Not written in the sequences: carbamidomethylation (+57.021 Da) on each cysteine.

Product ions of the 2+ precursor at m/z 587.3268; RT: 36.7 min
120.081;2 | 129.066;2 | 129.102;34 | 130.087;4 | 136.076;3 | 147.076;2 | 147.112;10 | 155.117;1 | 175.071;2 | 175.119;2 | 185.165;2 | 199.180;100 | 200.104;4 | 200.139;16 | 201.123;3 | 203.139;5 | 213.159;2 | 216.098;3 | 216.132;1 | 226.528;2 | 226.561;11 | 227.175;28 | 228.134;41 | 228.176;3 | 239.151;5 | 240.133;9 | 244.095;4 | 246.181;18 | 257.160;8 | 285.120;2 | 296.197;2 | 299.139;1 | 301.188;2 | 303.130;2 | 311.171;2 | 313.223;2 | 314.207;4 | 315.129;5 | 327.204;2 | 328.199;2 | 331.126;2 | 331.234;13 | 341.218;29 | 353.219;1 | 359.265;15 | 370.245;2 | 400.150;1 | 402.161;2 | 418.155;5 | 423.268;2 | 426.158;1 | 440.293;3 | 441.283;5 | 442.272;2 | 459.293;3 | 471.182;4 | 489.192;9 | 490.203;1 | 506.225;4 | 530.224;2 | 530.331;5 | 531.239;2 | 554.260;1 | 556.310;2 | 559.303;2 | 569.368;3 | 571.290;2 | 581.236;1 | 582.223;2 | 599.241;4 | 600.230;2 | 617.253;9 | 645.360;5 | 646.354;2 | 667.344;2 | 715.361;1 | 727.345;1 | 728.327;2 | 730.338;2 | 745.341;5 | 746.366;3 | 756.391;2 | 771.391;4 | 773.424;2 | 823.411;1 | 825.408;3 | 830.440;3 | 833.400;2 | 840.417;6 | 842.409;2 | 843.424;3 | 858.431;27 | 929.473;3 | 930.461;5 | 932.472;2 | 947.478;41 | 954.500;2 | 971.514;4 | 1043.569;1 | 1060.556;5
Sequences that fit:
  IISSQDAQKLA - 99%
Modified residues: none
Elemental formula: C50H88N14O18
Theoretical neutral mass: 1172.6401 Da
Precursor error: -0.9 ppm
Cleavages seen: 8 of 10
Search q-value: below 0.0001
Species: Fervidobacterium pennivorans
Observed mass: 1172.639 Da
Fragment assignments: 199.18: a2+, 203.14: y2+, 227.18: b2+, 285.12: int SSQ-H2O, 296.20: b3-H2O+, 303.13: int SSQ, 313.22: y3-H2O+, 314.21: b3+, 315.13: int QDA, 328.20: int AQK, 331.13: int SQD, 331.23: y3+, 370.25: int QKL, 402.16: int SQDA, 418.16: int SSQD, 441.28: y4-H2O+, 459.29: y4+, 530.33: y5+, 645.36: y6+, 715.36: b7+, 756.39: y7-NH3+, 825.41: b8-H2O+, 843.42: b8+, 929.47: y9-H2O+, 930.46: y9-NH3+, 947.48: y9+, 971.51: b9+, 1060.56: y10+

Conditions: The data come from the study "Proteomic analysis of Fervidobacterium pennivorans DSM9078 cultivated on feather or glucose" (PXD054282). Taxonomy: Fervidobacterium pennivorans DSM 9078. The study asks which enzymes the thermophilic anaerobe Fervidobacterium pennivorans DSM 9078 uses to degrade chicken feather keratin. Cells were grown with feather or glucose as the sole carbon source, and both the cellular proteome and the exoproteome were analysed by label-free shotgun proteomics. Conditions of this sample: strain: DSM 9078; genome: CP003260. Protein cleavage by trypsin. Tandem mass spectra were obtained on Orbitrap Exploris 480.